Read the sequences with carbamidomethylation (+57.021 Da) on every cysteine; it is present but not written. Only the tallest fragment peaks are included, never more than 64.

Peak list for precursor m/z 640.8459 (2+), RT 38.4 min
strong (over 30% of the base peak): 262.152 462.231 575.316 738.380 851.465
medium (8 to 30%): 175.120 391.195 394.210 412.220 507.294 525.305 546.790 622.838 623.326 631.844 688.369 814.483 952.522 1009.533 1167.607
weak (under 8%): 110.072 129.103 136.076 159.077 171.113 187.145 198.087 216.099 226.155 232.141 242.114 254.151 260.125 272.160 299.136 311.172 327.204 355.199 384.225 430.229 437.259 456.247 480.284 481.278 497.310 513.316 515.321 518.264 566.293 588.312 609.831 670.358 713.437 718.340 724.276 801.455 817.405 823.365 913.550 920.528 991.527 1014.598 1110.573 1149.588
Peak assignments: 175.120 (y1) | 262.152 (y2) | 391.195 (y3) | 462.231 (y4) | 575.316 (y5) | 738.380 (y6) | 851.465 (y7) | 1009.533 (y9) | 1110.573 (y10) | 1167.607 (y11) | 171.113 (b2) | 272.160 (b3) | 430.229 (b5) | 991.527 (y9-18) | 546.790 (y10-18(2+)) | 1149.588 (y11-18) | 254.151 (b3-18) | 311.172 (b4-18) | 412.220 (b5-18) | 525.305 (b6-18) | 688.369 (b7-18) | 801.455 (b8-18) | 631.844 (parent-18(2+)) | 159.077 (int. GT) | 198.087 (int. GTG-18) | 216.099 (int. GTG) | 242.114 (int. TGT-18) | 260.125 (int. TGT) | 136.076 (Imm-Y)
Rank 1: LGTGTLYIAESR - 99%
Theoretical neutral mass: 1279.6772 Da | Explained intensity: 71% | Cleavages seen: 10 of 11 | Protein match: Methylosome subunit pICln (CLNS1A, P54105) | Position in protein: 32-43

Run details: The material is from Homo sapiens. Fragmentation was carried out by HCD.